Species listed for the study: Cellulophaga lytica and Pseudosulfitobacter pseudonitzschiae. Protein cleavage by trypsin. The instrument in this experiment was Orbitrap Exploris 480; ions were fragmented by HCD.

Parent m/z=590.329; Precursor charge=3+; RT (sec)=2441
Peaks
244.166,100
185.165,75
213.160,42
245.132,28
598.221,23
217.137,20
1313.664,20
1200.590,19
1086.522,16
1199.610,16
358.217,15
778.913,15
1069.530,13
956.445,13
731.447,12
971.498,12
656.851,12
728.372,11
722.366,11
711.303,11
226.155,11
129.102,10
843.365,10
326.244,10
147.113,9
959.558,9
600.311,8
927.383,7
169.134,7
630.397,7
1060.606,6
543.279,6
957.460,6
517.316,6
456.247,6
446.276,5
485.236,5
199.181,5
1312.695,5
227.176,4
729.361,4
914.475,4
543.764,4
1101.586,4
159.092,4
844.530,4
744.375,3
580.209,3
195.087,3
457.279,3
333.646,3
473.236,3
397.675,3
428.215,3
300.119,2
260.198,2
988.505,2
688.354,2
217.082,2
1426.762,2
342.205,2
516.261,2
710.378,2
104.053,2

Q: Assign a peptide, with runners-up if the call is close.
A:
* VILMILDGWGKSPDPK - 0.99

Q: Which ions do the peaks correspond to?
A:
mz,ion
147.113,y1
244.166,y2
456.247,y4
543.279,y5
914.475,y8
971.498,y9
1086.522,y10
543.764,y10++
1199.610,y11
600.311,y11++
1312.695,y12
656.851,y12++
722.366,y13++
778.913,y14++
213.160,b2
326.244,b3
457.279,b4
129.102,y1-H2O
226.155,y2-H2O
710.378,y7-H2O
185.165,a2
199.181,int. IL-CO
217.137,int. LM-CO
227.176,int. IL
245.132,int. LM
300.119,int. SPD
342.205,int. ILD
358.217,int. ILM
428.215,int. KSPD
104.053,imm M
159.092,imm W
Another precursor seems to contribute: GHSSDNITDLTIAWLK (3+), giving b2 195.087, y2 260.198, y3 446.276, y4 517.316, b6 598.221, y5 630.397, b7 711.303, y6 731.447, y7 844.530, b9 927.383, y8 959.558, y9 1060.606